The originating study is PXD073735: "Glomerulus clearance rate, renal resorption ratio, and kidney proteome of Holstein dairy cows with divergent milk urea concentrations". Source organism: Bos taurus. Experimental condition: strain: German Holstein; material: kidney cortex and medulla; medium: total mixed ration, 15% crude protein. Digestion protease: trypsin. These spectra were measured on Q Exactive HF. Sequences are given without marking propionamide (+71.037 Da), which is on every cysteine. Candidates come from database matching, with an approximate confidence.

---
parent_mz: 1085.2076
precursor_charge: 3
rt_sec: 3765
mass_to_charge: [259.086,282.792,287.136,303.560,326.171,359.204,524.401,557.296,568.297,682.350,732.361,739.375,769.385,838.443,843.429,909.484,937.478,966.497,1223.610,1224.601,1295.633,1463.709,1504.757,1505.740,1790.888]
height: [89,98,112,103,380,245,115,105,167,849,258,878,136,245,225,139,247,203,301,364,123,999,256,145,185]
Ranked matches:
1. AAGSPPPPPAPDPAPLDLEPAAEEGAVGPPEPSR (good, 90%)
Mods: none; Share of listed intensity explained: 81%; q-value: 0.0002; Protein's organism: Bos taurus; Measured neutral mass: 3252.601 Da; Residues the ladder does not order: A1-S4, P5-A10, P11-A14, P15-E19, P20-A21, P29-E31, P32-R34
Peak assignments: 287.136: b4 | 326.171: internal PLD | 359.204: y3 | 568.297: internal PLDLE | 682.350: y6 | 732.361: y15++ | 739.375: y7 | 838.443: y8 | 843.429: b10 | 909.484: y9 | 966.497: y10 | 1223.610: b14 | 1224.601: y12 | 1295.633: y13 | 1463.709: y15 | 1790.888: b19